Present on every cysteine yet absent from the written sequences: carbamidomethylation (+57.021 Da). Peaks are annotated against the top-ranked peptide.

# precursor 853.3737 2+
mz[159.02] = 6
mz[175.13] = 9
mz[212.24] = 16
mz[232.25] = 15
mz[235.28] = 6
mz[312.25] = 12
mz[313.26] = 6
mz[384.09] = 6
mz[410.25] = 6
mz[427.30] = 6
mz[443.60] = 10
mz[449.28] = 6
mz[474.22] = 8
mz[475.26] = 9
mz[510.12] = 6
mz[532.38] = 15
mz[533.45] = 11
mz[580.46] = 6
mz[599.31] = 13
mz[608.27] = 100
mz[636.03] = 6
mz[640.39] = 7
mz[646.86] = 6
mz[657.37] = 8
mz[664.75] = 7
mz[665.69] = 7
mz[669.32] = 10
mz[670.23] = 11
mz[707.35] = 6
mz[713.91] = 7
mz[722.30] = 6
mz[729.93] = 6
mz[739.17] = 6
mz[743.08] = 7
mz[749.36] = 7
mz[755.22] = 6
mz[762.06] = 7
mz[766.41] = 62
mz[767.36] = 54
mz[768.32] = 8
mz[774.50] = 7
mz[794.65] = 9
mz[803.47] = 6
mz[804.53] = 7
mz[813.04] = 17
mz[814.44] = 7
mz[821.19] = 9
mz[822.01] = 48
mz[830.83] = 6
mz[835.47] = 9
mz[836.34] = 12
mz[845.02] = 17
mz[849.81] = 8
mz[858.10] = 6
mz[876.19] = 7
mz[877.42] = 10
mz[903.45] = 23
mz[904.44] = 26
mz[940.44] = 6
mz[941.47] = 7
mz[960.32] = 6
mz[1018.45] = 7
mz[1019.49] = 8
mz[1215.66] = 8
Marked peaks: 175.13 is y1, 232.25 is y2, 475.26 is y5, 532.38 is y6, 669.32 is y7, 766.41 is y8, 903.45 is y9, 1018.45 is y10, 608.27 is y12^2, 774.50 is y15^2, 159.02 is b2, 803.47 is b8, 940.44 is b9, 749.36 is y8-NH3, 212.24 is b3-H2O, 474.22 is b5-H2O, 670.23 is b7-H2O, 1019.49 is b10-H2O
First choice: GTAM(ox)N(deam)PVDHPHGGGEGR - 30% or none of these - 70%
Measured neutral mass: 1704.733 Da

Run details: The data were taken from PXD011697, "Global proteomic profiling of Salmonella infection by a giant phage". The sample material stems from Salmonella phage SPN3US. Sample conditions: material: cells; medium: M9CA medium with glucose. The proteins had been digested by trypsin. The measurements were made on Orbitrap Fusion Lumos. MS2 resolution: low (0.5 m/z tolerance).